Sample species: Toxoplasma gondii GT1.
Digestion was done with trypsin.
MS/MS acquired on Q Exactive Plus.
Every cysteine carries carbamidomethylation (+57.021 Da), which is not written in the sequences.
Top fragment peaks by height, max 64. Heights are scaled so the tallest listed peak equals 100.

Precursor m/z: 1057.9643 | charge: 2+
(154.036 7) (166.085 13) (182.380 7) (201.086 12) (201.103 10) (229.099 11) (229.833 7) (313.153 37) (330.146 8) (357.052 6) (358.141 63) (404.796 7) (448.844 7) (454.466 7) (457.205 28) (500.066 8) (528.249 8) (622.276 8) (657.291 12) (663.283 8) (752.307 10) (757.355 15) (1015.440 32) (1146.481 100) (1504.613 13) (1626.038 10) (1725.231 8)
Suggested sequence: HYNTQIEEMPMEVAEFF
Reliability: probable, 90%
Also possible: none
Modified residues: none
Molecular formula: C95H135N21O30S2
Theoretical neutral mass: 2113.9125 Da
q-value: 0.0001
From protein: RNA helicase (TGGT1_250770, A0A125YLG0)
Position in protein: 396-412
Order not fixed by the main ion series: H1-I6, M11-E12, V13-E15
Matched peaks:
- 166.09: y1
- 313.15: y2
- 757.36: b6
- 1015.44: b8
- 1146.48: b9
- 622.28: b10²⁺
- 752.31: b12²⁺
- 201.09: internal AE
- 201.10: internal MP-CO
- 229.10: internal MP
- 358.14: internal EMP
- 457.21: internal PMEV